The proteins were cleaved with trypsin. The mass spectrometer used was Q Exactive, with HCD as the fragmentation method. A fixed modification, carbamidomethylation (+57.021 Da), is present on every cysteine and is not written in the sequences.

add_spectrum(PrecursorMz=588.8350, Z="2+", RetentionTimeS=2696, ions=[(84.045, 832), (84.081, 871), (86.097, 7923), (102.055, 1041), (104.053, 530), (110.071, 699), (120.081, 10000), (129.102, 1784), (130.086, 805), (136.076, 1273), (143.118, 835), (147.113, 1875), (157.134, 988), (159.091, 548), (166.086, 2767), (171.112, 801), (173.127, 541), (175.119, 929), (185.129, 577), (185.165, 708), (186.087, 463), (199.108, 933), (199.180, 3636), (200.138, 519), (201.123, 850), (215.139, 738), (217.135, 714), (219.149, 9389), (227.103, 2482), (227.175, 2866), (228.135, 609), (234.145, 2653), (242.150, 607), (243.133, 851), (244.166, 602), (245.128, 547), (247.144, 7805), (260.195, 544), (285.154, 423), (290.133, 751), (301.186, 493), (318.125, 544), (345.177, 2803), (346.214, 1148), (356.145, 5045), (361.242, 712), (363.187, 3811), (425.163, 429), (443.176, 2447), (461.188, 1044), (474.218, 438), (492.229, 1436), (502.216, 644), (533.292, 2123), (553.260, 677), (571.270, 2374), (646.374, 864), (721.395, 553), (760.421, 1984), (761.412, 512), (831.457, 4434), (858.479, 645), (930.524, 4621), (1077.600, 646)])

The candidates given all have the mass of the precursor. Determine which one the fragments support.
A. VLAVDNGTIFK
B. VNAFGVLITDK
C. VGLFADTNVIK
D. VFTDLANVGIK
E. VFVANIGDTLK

Selected: E, VFVANIGDTLK. In terms of matched b and y ions, the counts are 2 for A, 4 for B, 4 for C, 6 for D and 11 for E.

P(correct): 99%
Marked peaks:
120.08  imm. F
219.15  a2
86.10  imm. L/I
247.14  b2
930.52  y9
831.46  y8
533.29  y5
760.42  y7
147.11  y1
129.10  y1-18
346.21  b3
84.08  imm. K-17
646.37  y6
143.12  internal VA-28
130.09  y1-17
171.11  internal VA
215.14  internal TL
361.24  y3
1077.60  y10
228.14  internal NI
260.20  y2
200.14  internal NI-28
186.09  internal AN
285.15  internal VAN